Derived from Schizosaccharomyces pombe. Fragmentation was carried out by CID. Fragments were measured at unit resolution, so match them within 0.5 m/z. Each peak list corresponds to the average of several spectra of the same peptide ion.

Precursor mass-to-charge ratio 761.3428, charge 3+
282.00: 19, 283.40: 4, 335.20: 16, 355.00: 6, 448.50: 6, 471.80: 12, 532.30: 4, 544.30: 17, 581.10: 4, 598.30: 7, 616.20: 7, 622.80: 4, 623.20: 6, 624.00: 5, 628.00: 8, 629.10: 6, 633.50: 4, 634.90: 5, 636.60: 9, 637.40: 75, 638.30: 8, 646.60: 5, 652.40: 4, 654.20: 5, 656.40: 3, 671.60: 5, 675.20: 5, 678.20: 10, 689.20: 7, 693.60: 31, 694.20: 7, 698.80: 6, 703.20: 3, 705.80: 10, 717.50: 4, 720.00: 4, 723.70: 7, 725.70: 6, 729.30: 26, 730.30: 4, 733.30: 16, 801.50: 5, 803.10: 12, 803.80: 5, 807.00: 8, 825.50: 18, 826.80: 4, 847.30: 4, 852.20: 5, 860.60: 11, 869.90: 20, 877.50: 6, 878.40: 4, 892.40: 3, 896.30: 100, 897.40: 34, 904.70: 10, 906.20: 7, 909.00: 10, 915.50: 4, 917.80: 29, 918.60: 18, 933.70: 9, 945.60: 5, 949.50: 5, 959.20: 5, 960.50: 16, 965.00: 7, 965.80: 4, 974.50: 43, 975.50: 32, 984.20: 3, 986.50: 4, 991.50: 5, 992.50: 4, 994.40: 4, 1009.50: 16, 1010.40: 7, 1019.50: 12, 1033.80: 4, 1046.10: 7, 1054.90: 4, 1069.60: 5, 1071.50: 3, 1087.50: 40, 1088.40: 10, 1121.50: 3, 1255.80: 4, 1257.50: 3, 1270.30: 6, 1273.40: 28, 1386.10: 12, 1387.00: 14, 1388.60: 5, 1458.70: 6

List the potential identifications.
1. M[Oxidation]PAGVC[Carbamidomethyl]TPEQWIAM[Oxidation]DDISTK [99%]

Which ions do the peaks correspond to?
335.20,y3+
544.30,b10++
598.30,y10++
637.40,b11++
678.20,y6+
693.60,b12++
729.30,b13++
733.30,b7+
803.10,b14++
825.50,y7+
860.60,b15++
896.30,y8+
897.40,y8+ iso1
909.00,b16-H2O++
917.80,b16++
974.50,b17++
984.20,y17++
991.50,y9-H2O+
1009.50,y9+
1010.40,y9+ iso1
1019.50,y18++
1087.50,b10+
1088.40,b10+ iso1
1273.40,b11+

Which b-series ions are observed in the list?
b7, b10, b11, b12, b13, b14, b15, b16 and b17.

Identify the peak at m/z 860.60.
m/z: 860.60 | Ion: b15++ | Description: the first 15 residues (MPAGVCTPEQWIAMD), charge 2+